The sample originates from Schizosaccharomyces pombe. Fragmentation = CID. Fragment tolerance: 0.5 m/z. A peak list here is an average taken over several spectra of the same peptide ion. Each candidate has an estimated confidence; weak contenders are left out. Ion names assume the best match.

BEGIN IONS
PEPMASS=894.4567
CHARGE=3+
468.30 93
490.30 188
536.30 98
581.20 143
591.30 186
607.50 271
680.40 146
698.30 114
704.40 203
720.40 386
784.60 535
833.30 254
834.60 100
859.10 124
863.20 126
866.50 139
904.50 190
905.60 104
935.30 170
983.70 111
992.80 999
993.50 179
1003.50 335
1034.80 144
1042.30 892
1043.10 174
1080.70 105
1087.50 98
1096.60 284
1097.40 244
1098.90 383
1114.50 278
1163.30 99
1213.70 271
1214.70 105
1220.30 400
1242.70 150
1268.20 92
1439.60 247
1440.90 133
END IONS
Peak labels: 468.30 is b4-H2O; 490.30 is y4; 591.30 is y5; 607.50 is y11++; 680.40 is b6-H2O; 698.30 is b6; 704.40 is y6; 720.40 is y13++; 784.60 is y14++; 833.30 is y7; 904.50 is y8; 905.60 is y8 13C; 935.30 is y16++; 983.70 is y17-H2O++; 992.80 is y17++; 1003.50 is y9; 1042.30 is y18++; 1096.60 is b19++ or b9-H2O; 1098.90 is y19++; 1114.50 is b9; 1163.30 is y20++; 1213.70 is y11; 1214.70 is y11 13C; 1220.30 is y21++; 1242.70 is b10
Leading candidate: EINELVDDWKPEPLVAELTDVEK
Assignment confidence: secure
Calculated monoisotopic mass: 2680.3483 Da
Residues whose order the peaks leave open: E1-I2, D8-W9, P11-E12, P13-L14, D20-K23